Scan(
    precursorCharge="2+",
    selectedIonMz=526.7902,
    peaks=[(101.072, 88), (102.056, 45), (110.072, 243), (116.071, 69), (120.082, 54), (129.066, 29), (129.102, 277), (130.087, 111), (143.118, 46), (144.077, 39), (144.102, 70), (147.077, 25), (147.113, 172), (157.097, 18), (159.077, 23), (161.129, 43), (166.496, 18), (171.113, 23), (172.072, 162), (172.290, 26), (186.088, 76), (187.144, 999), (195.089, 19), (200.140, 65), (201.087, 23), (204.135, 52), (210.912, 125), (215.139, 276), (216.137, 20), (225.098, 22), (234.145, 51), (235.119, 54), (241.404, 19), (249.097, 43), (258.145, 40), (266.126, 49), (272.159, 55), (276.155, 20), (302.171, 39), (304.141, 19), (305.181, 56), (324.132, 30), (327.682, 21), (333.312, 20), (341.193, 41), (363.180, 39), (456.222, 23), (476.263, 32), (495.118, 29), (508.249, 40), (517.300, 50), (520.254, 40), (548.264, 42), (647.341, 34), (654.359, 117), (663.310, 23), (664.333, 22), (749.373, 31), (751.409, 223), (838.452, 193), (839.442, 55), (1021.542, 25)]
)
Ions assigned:
mz,ion
147.113,y1 +K
276.155,y2 +E
517.300,y4 +QL
654.359,y5 +H
327.682,y5^2
751.409,y6 +P
838.452,y7 +S
476.263,y8^2 +L
215.139,b2 +TL
302.171,b3 +S
129.102,y1-18
130.087,y1-17
258.145,y2-18
187.144,a2
235.119,int PH
266.126,int HQ
363.180,int PHQ
508.249,int HQLE
101.072,imm(Q)
102.056,imm(E)
110.072,imm(H)
Match: TLSPHQLEK
Conf.: 99%
Explained intensity: 65%
Cleavages seen: 7 of 8
Neutral mass: 1051.566 Da
Order taken from the database: Q6-L7

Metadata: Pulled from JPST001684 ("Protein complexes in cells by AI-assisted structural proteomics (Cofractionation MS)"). The material is from Bacillus subtilis subsp. subtilis str. 168. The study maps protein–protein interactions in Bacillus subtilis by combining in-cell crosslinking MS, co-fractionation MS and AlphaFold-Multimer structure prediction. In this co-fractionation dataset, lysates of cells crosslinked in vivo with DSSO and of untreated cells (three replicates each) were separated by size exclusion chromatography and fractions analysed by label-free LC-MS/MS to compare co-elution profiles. Conditions of this sample: strain: 168. The sample was digested using trypsin. Instrument used: Q Exactive.